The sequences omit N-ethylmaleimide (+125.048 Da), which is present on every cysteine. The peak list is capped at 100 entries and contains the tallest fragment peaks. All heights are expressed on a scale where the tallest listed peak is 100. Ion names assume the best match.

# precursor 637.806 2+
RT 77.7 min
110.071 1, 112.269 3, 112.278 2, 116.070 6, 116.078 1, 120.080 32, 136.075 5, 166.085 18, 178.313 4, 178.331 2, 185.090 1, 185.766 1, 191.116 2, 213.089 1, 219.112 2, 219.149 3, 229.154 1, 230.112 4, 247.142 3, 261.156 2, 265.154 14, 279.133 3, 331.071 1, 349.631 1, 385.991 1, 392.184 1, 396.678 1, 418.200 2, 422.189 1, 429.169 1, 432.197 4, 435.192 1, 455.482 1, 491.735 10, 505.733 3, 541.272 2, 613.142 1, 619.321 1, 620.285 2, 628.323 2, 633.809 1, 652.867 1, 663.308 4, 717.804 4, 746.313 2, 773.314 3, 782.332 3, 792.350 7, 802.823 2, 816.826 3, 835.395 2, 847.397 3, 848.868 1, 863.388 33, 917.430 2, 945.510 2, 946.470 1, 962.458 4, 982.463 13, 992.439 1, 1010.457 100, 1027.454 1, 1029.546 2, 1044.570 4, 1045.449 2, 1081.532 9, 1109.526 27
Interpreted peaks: 1010.457 [b8], 863.388 [b7], 120.080 [imm(F)], 1109.526 [b9], 166.085 [y1], 265.154 [y2], 982.463 [a8], 1081.532 [a9], 792.350 [b6], 136.075 [imm(Y)], 663.308 [b5], 432.197 [b7 2+], 505.733 [b8 2+], 247.142 [y2-H2O], 219.112 [internal AF], 835.395 [a7], 191.116 [internal AF-CO], 992.439 [b8-H2O], 396.678 [b6 2+]
Assignment: YDRLDEAFVF (confidence 99%)
PTMs: none
Source protein: Nucleoporin Nup120/160-domain containing protein (FGENESH: predicted gene_9.395, A0A0K3CJT4)
Species: Rhodotorula toruloides
Observed mass: 1273.597 Da
Cleavage: one end was not made by the enzyme

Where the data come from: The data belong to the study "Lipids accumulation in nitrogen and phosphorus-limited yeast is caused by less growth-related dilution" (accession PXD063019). Species in the dataset: Yarrowia lipolytica and Rhodotorula toruloides. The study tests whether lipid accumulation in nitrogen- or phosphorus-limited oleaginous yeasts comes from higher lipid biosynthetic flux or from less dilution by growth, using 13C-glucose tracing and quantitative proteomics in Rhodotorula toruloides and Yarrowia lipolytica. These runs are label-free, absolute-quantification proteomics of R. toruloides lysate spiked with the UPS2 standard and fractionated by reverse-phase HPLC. Sample details: strain: IFO0880; material: cells; method: label-free data-dependent acquisition, Orbitrap Fusion Lumos. The proteins had been digested by trypsin. Fragmentation type: HCD.